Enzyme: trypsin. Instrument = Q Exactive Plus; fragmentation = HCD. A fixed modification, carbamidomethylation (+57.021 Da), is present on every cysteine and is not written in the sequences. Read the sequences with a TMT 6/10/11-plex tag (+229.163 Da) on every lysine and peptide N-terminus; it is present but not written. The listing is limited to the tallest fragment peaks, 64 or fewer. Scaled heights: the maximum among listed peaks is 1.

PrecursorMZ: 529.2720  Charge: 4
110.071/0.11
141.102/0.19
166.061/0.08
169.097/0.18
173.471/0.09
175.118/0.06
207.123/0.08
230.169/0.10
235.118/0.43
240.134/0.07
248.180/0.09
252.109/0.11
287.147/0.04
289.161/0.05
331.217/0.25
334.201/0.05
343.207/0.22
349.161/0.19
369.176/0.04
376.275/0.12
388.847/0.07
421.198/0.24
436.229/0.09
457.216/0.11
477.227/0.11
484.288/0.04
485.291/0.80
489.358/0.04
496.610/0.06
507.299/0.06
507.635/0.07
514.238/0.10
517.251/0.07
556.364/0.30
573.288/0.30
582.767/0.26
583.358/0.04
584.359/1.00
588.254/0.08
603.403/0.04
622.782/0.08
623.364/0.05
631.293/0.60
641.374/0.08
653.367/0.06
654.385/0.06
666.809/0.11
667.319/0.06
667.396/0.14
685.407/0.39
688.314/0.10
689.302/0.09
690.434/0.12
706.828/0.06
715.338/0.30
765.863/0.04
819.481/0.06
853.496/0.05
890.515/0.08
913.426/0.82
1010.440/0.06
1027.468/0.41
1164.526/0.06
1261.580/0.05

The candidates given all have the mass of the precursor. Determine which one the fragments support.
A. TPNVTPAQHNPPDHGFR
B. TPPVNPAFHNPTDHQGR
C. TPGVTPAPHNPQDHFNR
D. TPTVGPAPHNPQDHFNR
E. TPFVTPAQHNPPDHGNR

C - TPGVTPAPHNPQDHFNR.

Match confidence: 0.99
Fragment annotation: 175.118 [y1], 289.161 [y2], 436.229 [y3], 573.288 [y4], 287.147 [y4(2+)], 688.314 [y5], 913.426 [y7], 457.216 [y7(2+)], 1027.468 [y8], 514.238 [y8(2+)], 1164.526 [y9], 582.767 [y9(2+)], 388.847 [y9(3+)], 1261.580 [y10], 631.293 [y10(2+)], 421.198 [y10(3+)], 666.809 [y11(2+)], 715.338 [y12(2+)], 477.227 [y12(3+)], 765.863 [y13(2+)], 331.217 [b1], 485.291 [b3], 584.359 [b4], 685.407 [b5], 853.496 [b7], 1010.440 [y8-NH3], 622.782 [y10-NH3(2+)], 706.828 [y12-NH3(2+)], 667.396 [b5-H2O], 556.364 [a4], 141.102 [PA-CO internal], 169.097 [PA internal], 207.123 [PH-CO internal], 235.118 [PH internal], 252.109 [HN internal], 349.161 [PHN internal], 517.251 [PAPHN internal], 689.302 [PHNPQD internal], 110.071 [immonium H], 230.169 [whole tag]